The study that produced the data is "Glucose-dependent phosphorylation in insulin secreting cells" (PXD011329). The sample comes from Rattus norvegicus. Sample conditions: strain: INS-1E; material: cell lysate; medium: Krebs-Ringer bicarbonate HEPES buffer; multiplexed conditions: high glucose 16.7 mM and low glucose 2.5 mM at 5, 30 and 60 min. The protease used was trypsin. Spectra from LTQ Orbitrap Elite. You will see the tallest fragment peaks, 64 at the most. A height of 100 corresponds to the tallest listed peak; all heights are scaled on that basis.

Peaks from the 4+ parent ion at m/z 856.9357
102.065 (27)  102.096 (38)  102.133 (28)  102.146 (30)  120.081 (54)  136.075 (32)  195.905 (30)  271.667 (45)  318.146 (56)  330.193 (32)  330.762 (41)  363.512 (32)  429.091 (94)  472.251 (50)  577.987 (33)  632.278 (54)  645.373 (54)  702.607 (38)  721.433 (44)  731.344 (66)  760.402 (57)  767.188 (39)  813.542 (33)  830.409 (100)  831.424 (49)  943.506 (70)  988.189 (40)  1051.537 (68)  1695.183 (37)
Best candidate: [TMT6plex]-DGDDVVILGVFQGVGDPGYLQYQDAANTLR
Confidence in the match: low
Other candidates: none
Neutral mass: 3423.714 Da
Peak identities: 645.373 = y6 | 760.402 = y7 | 1051.537 = y9 | 632.278 = b4 | 731.344 = b5 | 830.409 = b6 | 943.506 = b7 | 318.146 = internal PGY | 120.081 = imm F | 136.075 = imm Y